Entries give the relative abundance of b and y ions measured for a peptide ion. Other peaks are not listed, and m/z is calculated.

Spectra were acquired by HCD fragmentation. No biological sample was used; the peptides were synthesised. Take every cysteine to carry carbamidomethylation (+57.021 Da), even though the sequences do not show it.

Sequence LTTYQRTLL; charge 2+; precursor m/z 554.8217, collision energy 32
132.102   8 (y1+)
215.139   22 (b2+)
245.186   4 (y2+)
397.232   4 (y6++)
489.274   2 (b8++)
502.335   10 (y4+)
630.393   35 (y5+)
763.410   11 (b6+)
793.457   48 (y6+)
864.457   8 (b7+)
894.504   100 (y7+)
977.541   5 (b8+)
995.552   37 (y8+)

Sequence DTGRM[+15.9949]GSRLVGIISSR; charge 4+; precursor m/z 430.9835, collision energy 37
175.119   49 (y1+)
217.082   6 (b2+)
231.637   3 (y4++)
262.151   12 (y2+)
349.183   100 (y3+)
430.204   3 (b4+)
439.201   8 (b8++)
462.267   40 (y4+)
495.743   5 (b9++)
502.284   7 (y14+++)
516.272   6 (b15+++)
572.844   8 (y11++)
573.788   36 (b11++)
630.330   4 (b12++)
632.373   10 (y6+)
731.441   3 (y7+)

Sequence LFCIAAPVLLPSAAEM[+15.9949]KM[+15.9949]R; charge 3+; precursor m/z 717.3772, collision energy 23
175.119   1 (y1+)
261.160   23 (b2+)
299.146   1 (y4++)
322.154   1 (y2+)
421.190   51 (b3+)
526.747   6 (y9++)
534.274   12 (b4+)
583.289   2 (y10++)
597.285   1 (y4+)
605.312   11 (b5+)
639.831   3 (y11++)
676.349   12 (b6+)
689.365   1 (y12++)
737.891   84 (y13++)
773.401   51 (b7+)
773.410   51 (y14++)
808.929   100 (y15++)
865.471   40 (y16++)
872.470   1 (b8+)
945.486   39 (y17++)
985.554   1 (b9+)
1019.020   1 (y18++)
1052.486   9 (y9+)
1098.638   1 (b10+)
1165.570   1 (y10+)
1278.654   1 (y11+)
1474.776   1 (y13+)

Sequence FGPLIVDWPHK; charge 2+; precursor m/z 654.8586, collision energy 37
147.113   6 (y1+)
205.097   7 (b2+)
284.172   42 (y2+)
302.150   26 (b3+)
381.224   100 (y3+)
415.234   10 (b4+)
447.745   1 (y7++)
504.287   1 (y8++)
528.318   2 (b5+)
552.814   2 (y9++)
567.304   31 (y4+)
581.324   1 (y10++)
682.331   19 (y5+)
781.399   39 (y6+)
894.483   33 (y7+)
1007.567   12 (y8+)
1104.620   2 (y9+)
1161.641   1 (y10+)

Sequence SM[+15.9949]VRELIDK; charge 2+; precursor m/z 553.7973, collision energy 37
147.113   82 (y1+)
235.075   14 (b2+)
262.140   100 (y2+)
310.147   7 (b5++)
334.143   1 (b3+)
366.689   2 (b6++)
375.224   14 (y3+)
436.764   4 (y7++)
488.308   5 (y4+)
490.244   6 (b4+)
510.281   2 (y8++)
617.350   4 (y5+)
619.287   31 (b5+)
732.371   58 (b6+)
773.452   7 (y6+)
845.455   28 (b7+)
872.520   9 (y7+)
960.482   21 (b8+)

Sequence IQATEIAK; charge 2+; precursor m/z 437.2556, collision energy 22
147.113   2 (y1+)
218.150   3 (y2+)
242.150   37 (b2+)
281.166   1 (y5++)
313.187   4 (b3+)
331.234   2 (y3+)
380.714   9 (y7++)
414.235   1 (b4+)
460.277   1 (y4+)
543.277   1 (b5+)
561.324   9 (y5+)
632.361   100 (y6+)
656.361   1 (b6+)
727.398   1 (b7+)
760.420   24 (y7+)

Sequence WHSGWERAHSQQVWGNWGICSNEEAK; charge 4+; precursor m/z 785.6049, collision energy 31
147.113   16 (y1+)
218.150   15 (y2+)
324.146   51 (b2+)
347.193   6 (y3+)
411.178   9 (b3+)
412.188   4 (b10+++)
419.174   23 (y7++)
475.716   5 (y8++)
476.235   9 (y4+)
497.561   12 (b12+++)
530.583   6 (b13+++)
574.263   5 (b9++)
590.278   14 (y5+)
592.610   4 (b14+++)
597.266   6 (y10++)
649.631   7 (b16+++)
677.310   42 (y6+)
681.808   7 (b11++)
730.665   7 (b18+++)
745.837   37 (b12++)
795.371   53 (b13++)
837.341   100 (y7+)
888.411   17 (b14++)
889.402   15 (y15++)
916.922   17 (b15++)
950.425   27 (y8+)
973.943   46 (b16++)
1007.446   57 (y9+)
1095.494   19 (b18++)
1147.518   7 (b9+)
1364.590   5 (y12+)

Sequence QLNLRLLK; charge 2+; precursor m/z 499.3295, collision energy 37
147.113   62 (y1+)
242.150   4 (b2+)
260.197   17 (y2+)
356.193   7 (b3+)
369.735   2 (b6++)
373.281   7 (y3+)
378.758   2 (y6++)
426.277   24 (b7++)
529.382   16 (y4+)
625.378   3 (b5+)
642.466   17 (y5+)
738.462   8 (b6+)
756.509   100 (y6+)
851.546   10 (b7+)
869.593   24 (y7+)